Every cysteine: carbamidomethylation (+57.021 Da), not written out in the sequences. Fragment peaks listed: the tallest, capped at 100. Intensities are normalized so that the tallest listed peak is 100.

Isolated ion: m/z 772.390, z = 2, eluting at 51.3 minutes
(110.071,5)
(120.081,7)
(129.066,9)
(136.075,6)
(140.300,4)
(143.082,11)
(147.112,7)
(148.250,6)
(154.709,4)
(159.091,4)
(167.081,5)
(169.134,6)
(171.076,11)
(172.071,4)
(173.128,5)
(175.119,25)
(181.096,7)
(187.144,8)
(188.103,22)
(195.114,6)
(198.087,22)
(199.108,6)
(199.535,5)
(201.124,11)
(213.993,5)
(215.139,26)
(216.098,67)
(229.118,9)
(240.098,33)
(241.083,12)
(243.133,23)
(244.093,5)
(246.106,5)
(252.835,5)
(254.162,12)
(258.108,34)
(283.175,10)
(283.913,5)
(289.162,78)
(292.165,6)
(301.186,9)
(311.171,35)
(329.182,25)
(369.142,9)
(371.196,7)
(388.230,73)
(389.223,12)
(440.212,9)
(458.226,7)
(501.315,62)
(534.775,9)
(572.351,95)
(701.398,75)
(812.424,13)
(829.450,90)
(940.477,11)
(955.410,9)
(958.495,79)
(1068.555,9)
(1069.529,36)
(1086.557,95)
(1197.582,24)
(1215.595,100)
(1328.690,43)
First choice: NTLEQEQEALVNR
Confidence: 0.99
Chemical formula: C63H106N20O25; Share of listed intensity explained: 84%; Bond coverage: 11 of 12; From protein: Coiled-coil domain-containing protein 6 (CCDC6, Q16204); Protein positions: 204-216; Species: Homo sapiens; Measured neutral mass: 1542.765 Da
Marked peaks: y(1) at 175.119 | y(2) at 289.162 | y(3) at 388.230 | y(4) at 501.315 | y(5) at 572.351 | y(6) at 701.398 | y(7) at 829.450 | y(8) at 958.495 | y(9) at 1086.557 | y(10) at 1215.595 | y(11) at 1328.690 | b(2) at 216.098 | b(3) at 329.182 | b(4) at 458.226 | y(7)-NH3 at 812.424 | y(8)-H2O at 940.477 | y(9)-NH3 at 1069.529 | y(9)-H2O²⁺ at 534.775 | y(10)-H2O at 1197.582 | b(2)-H2O at 198.087 | b(3)-H2O at 311.171 | b(4)-H2O at 440.212 | b(8)-NH3 at 955.410 | a(2) at 188.103 | a(3) at 301.186 | internal-TL-CO at 187.144 | internal-TL at 215.139 | internal-EQ-H2O at 240.098 | internal-LE at 243.133 | internal-EQ at 258.108

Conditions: The biological source of the sample is Homo sapiens. MS2 fragmentation method: HCD.